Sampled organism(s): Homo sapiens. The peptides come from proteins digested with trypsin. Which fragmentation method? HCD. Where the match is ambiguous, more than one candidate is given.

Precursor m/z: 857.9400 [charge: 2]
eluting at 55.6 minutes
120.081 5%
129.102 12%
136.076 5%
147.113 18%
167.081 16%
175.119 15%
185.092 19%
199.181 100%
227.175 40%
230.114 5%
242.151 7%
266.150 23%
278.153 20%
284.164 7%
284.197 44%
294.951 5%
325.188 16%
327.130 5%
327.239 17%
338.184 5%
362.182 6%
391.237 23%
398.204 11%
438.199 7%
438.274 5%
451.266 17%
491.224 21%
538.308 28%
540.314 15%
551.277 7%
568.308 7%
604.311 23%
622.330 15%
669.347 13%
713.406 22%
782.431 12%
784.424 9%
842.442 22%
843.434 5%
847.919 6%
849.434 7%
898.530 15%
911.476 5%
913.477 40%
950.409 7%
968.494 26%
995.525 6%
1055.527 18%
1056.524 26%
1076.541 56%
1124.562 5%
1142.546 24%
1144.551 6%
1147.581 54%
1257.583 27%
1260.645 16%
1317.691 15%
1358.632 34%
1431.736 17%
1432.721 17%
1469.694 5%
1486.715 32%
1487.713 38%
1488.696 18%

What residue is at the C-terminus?
Arginine (R).

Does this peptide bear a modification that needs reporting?
No.

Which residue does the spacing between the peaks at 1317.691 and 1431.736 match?
The gap is 114.045, which matches asparagine (N), residue mass 114.043.

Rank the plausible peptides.
PSVNGLAYAEYVIYR - confident, 99%

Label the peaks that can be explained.
136.08  Y immonium
167.08  b2-H2O
175.12  y1
185.09  b2
242.15  int. GLA
266.15  b3-H2O
284.16  b3
338.18  y2
398.20  b4
438.20  b5-NH3
451.27  y3
540.31  a6
551.28  b6-NH3
568.31  b6
622.33  b7-NH3
713.41  y5
842.44  y6
849.43  precursor-NH3^2+
913.48  y7
1076.54  y8
1147.58  y9
1260.65  y10
1317.69  y11
1431.74  y12

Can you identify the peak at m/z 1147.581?
Ion: y9. m/z: 1147.581. Corresponds to the last 9 residues (AYAEYVIYR), charge 1+.

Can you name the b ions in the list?
b2, b3, b4 and b6.